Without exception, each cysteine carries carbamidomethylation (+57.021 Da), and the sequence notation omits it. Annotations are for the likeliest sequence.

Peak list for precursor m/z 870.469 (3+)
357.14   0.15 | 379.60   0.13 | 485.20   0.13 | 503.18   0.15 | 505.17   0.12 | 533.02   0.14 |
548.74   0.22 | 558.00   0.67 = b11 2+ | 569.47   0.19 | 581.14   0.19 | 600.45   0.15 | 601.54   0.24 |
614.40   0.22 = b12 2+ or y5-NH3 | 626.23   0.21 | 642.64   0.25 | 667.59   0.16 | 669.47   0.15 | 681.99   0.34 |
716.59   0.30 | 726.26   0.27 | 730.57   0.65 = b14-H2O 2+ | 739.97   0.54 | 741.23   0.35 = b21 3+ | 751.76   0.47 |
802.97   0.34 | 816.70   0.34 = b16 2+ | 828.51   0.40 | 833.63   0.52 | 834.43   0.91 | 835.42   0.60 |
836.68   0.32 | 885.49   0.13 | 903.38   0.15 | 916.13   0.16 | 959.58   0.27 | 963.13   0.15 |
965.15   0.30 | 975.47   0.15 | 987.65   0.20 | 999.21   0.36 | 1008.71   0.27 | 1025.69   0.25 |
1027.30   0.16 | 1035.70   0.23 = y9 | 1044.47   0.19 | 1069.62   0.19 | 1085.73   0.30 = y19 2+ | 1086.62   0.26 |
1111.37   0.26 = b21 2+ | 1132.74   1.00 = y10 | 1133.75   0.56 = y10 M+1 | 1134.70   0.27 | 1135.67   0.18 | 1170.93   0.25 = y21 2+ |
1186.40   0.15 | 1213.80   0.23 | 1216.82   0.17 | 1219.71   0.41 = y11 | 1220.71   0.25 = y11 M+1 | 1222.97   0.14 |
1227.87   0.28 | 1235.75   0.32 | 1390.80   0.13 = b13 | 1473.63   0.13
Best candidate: VGLAVAIHHSEIYSPGISFLELEK, probable
Mods: none | Elemental formula: C121H189N29O35 | Monoisotopic mass: 2608.3901 Da | Matched intensity: 31% | Cleavages seen: 8 of 23 | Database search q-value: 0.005

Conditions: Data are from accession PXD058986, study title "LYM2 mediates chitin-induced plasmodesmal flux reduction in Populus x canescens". This sample is of Populus tremula x Populus alba origin. Recorded for this sample: strain: INRA 717-1B4; material: leaf; extract: chitin bead affinity pull-down, SDS-PAGE gel slice in-gel tryptic digest. The digesting enzyme was trypsin. Recorded on LTQ Orbitrap Velos. Expect fragment mass errors of up to 0.5 m/z.